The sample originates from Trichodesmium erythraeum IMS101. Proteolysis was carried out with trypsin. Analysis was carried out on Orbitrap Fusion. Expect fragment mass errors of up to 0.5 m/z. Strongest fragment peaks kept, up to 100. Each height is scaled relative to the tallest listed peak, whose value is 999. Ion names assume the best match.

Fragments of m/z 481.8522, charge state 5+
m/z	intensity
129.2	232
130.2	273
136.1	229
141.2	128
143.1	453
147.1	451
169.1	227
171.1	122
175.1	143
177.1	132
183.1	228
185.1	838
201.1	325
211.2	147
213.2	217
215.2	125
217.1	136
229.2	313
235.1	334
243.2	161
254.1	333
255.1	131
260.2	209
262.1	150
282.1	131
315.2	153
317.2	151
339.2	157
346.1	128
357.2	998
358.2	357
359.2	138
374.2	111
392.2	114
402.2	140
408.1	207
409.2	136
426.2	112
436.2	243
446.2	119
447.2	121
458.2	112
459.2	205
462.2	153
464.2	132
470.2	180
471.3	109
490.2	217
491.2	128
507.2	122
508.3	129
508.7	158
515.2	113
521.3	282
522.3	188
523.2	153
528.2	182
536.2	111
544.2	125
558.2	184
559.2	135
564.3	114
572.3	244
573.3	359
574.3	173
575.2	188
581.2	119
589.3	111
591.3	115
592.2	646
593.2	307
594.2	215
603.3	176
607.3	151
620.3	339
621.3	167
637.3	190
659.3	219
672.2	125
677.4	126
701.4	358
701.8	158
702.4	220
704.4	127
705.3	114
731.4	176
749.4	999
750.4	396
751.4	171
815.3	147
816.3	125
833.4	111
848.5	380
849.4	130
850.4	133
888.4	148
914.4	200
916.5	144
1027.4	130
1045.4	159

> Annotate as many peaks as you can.
147.1 y1
260.2 y2
357.2 y3
470.2 y4
701.4 y13^2+
436.2 b3
592.2 b5
446.2 b8^2+
408.1 a3
593.2 b5 M+1

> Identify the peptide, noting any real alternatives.
KM(ox)C(cam)VGIEGLEGSIHGHDVIPLK 99%

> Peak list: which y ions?
y1, y2, y3, y4 and y13.

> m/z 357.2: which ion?
m/z 357.2 is due to y3, that is, the last 3 residues (PLK), charge 1+.